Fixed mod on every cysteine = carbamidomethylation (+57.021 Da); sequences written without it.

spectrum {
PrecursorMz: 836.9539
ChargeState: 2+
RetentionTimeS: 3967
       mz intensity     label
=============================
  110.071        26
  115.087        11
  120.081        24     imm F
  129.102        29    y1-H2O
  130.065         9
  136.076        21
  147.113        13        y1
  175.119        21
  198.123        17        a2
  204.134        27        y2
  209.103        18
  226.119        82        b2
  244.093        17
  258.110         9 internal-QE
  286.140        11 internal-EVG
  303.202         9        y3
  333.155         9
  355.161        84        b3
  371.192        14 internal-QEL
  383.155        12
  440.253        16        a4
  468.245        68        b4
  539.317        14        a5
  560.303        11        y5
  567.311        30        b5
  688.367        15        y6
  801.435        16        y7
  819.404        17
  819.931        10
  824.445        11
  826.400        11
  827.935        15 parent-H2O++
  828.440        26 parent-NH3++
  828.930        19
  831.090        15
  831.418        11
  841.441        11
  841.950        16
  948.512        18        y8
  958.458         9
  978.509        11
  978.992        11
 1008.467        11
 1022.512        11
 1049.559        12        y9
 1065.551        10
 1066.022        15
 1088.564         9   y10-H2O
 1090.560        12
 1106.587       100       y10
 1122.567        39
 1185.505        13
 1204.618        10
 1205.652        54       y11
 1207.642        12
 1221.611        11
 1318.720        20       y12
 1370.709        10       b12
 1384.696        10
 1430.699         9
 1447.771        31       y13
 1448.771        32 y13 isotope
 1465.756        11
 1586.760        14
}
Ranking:
1) PQELVGTFIQQEVGK	almost certain, 99%
Mods: none | Elemental formula: C75H121N19O24 | Theoretical neutral mass: 1671.8832 Da | Explained intensity: 63% | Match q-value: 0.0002

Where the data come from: The sample was prepared from Mus musculus. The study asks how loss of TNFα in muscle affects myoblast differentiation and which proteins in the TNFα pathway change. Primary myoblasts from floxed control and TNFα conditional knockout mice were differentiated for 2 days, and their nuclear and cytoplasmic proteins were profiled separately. Conditions of this sample: material: primary myoblasts; genotype: floxed control (Tnf flox); time: 2 days differentiation; extract: cytoplasmic protein fraction. Digestion: trypsin. Fragment spectra were generated by HCD and measured on Orbitrap Exploris 480.